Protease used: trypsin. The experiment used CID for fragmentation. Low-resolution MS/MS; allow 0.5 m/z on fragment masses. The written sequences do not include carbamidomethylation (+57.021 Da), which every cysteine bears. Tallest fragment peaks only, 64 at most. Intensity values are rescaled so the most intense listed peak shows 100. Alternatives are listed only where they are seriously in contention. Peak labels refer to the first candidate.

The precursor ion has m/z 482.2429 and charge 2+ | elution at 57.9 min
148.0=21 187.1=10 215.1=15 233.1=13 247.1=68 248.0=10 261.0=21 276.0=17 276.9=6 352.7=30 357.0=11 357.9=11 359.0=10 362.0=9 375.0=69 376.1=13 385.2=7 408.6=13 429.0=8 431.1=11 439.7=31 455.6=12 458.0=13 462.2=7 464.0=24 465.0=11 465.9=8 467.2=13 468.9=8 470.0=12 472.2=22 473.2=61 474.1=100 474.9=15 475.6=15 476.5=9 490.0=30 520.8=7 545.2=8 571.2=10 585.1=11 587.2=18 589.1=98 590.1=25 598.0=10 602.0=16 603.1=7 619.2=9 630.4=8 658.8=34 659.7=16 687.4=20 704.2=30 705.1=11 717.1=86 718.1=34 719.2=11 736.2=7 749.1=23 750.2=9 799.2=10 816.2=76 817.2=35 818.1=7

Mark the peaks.
y4+: 474.1
b5+: 589.1
b6+: 717.1
b7+: 816.2
y3+: 375.0
y2+: 247.1
p-H2O++: 473.2
b7+ 13C: 817.2
b6+ 13C: 718.1
b4+: 490.0
b5+ 13C: 590.1
y6+: 749.1
y1+: 148.0
y5+: 602.0
y4+ 13C: 474.9
b2+: 215.1
y3+ 13C: 376.1
y3-NH3+: 357.9
y5-NH3+: 585.1
y3-H2O+: 357.0
b7-NH3+: 799.2
b3+: 362.0
y6+ 13C: 750.2
y5+ 13C: 603.1

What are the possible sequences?
DVFQVQVE (99%)

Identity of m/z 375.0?
mz=375.0; ion=y3+; description=the last 3 residues (QVE), charge 1+